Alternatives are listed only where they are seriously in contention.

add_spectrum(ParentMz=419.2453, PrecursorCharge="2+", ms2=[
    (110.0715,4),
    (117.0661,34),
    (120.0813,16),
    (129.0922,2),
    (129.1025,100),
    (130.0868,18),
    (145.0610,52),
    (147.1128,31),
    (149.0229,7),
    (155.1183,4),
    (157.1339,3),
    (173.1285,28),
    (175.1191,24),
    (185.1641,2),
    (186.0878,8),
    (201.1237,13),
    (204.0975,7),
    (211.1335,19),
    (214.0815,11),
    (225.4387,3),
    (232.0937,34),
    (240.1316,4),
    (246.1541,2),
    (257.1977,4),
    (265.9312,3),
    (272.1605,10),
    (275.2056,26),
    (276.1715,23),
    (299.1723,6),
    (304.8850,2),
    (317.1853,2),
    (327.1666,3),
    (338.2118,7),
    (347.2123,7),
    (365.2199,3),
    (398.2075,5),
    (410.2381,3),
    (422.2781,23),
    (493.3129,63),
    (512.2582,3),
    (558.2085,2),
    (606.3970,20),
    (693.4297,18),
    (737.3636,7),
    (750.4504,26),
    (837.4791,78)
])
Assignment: SGSLAFKK
Conf.: 99%
Formula: C38H64N10O11 | Monoisotopic mass: 836.4756 Da | Error: +0.5 ppm | Protein match: Chaperone protein HtpG (htpG, P46208) | Residues: 97-104 | Organism: Bacillus subtilis | Measured neutral mass: 836.476 Da | Residues whose order the peaks leave open: none
Peaks accounted for:
| m/z | ion |
|---|---|
| 129.10 | y1-H2O |
| 837.48 | prec |
| 493.31 | y4 |
| 145.06 | b2 |
| 232.09 | b3 |
| 117.07 | a2 |
| 147.11 | y1 |
| 173.13 | int(SL-CO) |
| 750.45 | y7 |
| 275.21 | y2 |
| 422.28 | y3 |
| 276.17 | int(FK) |
| 606.40 | y5 |
| 130.09 | y1-NH3 |
| 693.43 | y6 |
| 120.08 | immonium F |
| 201.12 | int(SL) |
| 214.08 | b3-H2O |
| 272.16 | int(SLA) |
| 204.10 | a3 |
| 338.21 | y6-H2O++ |
| 398.21 | b5-H2O |
| 257.20 | y2-H2O |
| 410.24 | prec-H2O++ |
| 327.17 | b4-H2O |

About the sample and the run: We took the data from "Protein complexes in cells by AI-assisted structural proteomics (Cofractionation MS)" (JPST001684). The biological material was derived from Bacillus subtilis subsp. subtilis str. 168. The sample: strain: 168. The proteins were cleaved with trypsin. Instrument | Q Exactive.